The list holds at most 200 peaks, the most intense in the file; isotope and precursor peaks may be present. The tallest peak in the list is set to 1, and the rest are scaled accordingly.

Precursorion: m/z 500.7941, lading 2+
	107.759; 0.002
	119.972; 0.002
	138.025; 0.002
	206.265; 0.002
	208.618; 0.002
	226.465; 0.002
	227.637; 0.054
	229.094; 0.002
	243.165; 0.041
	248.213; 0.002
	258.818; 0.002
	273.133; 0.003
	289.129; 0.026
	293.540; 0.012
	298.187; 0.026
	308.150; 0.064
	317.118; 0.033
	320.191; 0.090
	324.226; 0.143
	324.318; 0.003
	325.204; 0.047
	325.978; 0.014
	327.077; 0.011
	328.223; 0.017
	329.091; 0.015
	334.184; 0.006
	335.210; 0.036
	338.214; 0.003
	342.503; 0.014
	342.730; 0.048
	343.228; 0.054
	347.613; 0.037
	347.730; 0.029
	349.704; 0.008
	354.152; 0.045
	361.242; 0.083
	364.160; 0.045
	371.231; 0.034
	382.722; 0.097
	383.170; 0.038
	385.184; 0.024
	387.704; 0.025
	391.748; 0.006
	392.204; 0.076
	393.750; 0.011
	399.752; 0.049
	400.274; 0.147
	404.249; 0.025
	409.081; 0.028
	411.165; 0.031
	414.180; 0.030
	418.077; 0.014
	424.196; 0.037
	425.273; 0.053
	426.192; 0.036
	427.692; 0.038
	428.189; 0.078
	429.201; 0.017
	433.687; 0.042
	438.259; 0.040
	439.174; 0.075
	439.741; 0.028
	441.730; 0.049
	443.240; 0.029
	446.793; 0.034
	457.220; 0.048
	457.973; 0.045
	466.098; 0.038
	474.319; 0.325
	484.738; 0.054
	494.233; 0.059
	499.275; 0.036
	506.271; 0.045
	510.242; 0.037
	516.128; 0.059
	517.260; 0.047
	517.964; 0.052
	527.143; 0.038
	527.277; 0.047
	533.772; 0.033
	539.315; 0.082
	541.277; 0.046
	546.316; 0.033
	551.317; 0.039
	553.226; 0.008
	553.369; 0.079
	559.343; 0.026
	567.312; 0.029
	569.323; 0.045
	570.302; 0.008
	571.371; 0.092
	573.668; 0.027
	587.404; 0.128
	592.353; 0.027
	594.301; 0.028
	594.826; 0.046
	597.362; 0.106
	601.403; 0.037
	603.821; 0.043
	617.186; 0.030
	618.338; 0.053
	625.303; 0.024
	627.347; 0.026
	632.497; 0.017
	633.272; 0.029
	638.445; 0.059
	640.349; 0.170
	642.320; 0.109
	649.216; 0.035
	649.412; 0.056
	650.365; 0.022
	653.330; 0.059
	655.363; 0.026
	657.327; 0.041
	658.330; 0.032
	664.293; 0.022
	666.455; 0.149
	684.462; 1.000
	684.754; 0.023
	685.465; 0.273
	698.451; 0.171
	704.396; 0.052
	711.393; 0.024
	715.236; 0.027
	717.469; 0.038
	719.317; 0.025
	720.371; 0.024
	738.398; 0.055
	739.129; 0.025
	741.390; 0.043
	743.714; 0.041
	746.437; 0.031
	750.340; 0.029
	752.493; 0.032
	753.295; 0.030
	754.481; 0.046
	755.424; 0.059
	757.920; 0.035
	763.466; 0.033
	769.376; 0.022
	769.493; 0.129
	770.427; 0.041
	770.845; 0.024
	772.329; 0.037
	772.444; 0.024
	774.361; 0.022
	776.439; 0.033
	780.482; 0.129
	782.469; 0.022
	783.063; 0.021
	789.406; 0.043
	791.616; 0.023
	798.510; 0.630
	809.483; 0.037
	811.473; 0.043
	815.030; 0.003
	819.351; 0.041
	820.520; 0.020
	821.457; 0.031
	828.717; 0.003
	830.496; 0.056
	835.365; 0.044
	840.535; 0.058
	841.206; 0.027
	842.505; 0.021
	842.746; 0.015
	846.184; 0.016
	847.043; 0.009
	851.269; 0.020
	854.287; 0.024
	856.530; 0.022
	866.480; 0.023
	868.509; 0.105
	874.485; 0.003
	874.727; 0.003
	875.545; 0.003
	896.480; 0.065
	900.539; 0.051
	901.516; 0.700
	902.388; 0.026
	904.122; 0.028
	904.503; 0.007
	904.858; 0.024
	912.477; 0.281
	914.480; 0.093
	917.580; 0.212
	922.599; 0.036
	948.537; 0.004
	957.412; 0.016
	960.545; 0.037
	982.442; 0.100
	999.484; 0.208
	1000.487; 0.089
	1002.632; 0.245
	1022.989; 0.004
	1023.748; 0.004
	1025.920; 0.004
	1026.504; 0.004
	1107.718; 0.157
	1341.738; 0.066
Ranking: {"VCNPIITKL": "99%"}
Elemental formula: C45H81N11O12S
Calculated monoisotopic mass: 999.5787 Da
Mass error: -5.0 ppm
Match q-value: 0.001
Protein match: Heat shock cognate 71 kDa protein (HSPA8, P11142)
Residues: 602-610
Taxon: Homo sapiens
Neutral mass: 999.574 Da
Peak labels: 243.165 y2-NH3 | 289.129 a3 | 317.118 b3 | 324.226 internal-PII | 328.223 internal-IIT | 342.730 y6++ | 343.228 y3-H2O | 361.242 y3 | 399.752 y7++ | 414.180 b4 | 425.273 internal-PIIT | 428.189 internal-CNPI | 474.319 y4 | 510.242 b5-NH3 | 527.277 b5 | 553.369 internal-PIITK | 587.404 y5 | 640.349 b6 | 666.455 y6-H2O | 684.462 y6 | 685.465 y6 isotope | 741.390 b7 | 780.482 y7-H2O | 798.510 y7 | 901.516 y8

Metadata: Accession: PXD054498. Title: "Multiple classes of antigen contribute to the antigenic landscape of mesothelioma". Source organism: Homo sapiens. The spectra come from peptides that were not subjected to protease digestion. Instrument = Bruker Daltonics timsTOF series.